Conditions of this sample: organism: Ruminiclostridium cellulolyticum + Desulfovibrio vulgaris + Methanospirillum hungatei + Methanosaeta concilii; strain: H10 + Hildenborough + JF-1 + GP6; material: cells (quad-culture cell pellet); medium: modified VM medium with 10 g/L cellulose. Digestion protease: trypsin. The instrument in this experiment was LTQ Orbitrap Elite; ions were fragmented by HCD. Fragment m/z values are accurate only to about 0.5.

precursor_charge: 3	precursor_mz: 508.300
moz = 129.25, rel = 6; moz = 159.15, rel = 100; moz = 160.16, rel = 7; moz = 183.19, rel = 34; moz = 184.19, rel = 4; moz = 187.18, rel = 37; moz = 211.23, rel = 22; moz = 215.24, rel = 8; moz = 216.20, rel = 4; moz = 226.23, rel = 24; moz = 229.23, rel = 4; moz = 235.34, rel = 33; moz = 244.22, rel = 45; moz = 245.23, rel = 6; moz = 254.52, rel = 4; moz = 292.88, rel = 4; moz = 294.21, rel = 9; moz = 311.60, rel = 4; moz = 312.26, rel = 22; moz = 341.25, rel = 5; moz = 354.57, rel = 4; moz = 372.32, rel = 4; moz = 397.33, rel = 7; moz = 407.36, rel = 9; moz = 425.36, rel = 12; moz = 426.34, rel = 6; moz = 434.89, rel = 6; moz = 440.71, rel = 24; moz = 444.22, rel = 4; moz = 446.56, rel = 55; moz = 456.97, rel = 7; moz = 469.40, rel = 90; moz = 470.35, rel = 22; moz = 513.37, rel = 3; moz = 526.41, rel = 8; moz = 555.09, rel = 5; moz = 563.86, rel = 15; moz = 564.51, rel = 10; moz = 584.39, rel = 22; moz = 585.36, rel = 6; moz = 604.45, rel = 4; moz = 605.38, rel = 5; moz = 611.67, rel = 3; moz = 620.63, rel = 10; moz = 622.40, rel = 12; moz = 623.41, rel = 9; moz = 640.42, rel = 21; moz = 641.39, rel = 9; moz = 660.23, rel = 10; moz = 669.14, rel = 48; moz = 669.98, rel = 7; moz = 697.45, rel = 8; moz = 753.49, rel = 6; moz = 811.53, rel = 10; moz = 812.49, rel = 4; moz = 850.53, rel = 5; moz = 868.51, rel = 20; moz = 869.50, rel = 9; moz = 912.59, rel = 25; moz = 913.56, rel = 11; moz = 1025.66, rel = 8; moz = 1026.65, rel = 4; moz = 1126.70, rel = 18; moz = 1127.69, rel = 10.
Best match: SVPLTITNIDPKPK
Match confidence: near certain
Next best: nothing close
Mods: none | Explained intensity: 65% | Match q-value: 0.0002 | Order not fixed by the main ion series: S1-V2, P13-K14
Peak identities: y1-H2O at 129.25; a2 at 159.15; b2 at 187.18; y2-H2O at 226.23; y4²⁺ at 235.34; y2 at 244.22; y5²⁺ at 292.88; y3 at 372.32; b4 at 397.33; y12³⁺ at 446.56; y8²⁺ at 456.97; y4 at 469.40; y9²⁺ at 513.37; y10²⁺ at 563.86; y5 at 584.39; y5 iso1 at 585.36; y11²⁺ at 620.63; b12²⁺ at 640.42; y12²⁺ at 669.14; y6 at 697.45; y7 at 811.53; y7 iso1 at 812.49; y8 at 912.59; y8 iso1 at 913.56; y9 at 1025.66; y9 iso1 at 1026.65; y10 at 1126.70; y10 iso1 at 1127.69